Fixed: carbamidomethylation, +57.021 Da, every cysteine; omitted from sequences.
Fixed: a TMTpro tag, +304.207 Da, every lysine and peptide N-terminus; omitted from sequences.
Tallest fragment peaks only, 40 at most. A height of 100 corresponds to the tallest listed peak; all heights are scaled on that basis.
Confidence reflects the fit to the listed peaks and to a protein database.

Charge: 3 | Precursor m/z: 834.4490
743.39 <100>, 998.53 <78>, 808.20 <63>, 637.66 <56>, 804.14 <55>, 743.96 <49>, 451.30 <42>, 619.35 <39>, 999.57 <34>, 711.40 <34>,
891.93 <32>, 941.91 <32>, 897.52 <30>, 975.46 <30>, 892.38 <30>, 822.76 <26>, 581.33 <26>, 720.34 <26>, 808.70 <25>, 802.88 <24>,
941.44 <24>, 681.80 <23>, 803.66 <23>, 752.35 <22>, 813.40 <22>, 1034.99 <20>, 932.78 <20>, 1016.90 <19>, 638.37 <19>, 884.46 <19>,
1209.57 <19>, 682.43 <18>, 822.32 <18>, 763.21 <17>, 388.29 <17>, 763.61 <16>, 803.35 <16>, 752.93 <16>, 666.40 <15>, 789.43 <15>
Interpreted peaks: 897.52: y8, 998.53: y9, 789.43: b6, 975.46: b8, 581.33: b9++, 666.40: b11++, 752.35: b13++, 802.88: b14++, 743.39: b13-H2O++, 999.57: y9 iso1
Putative peptide: AAVDAGADWLGTATPQEALALR (tentative, 60%); else something unlisted (tentative, 40%)
Measured neutral mass: 2500.325 Da

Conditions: Organism of origin: Streptomyces formicae. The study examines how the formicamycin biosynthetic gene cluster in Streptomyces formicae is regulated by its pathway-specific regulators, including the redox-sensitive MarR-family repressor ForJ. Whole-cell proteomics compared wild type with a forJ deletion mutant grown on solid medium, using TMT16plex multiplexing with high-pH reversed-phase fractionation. The sample: material: whole-cell biomass; medium: SFM agar; time: 5 days growth. The digest was prepared with trypsin. The fragmentation method was CID, and the measurements were made on Orbitrap Eclipse. Fragment tolerance: 0.5 m/z.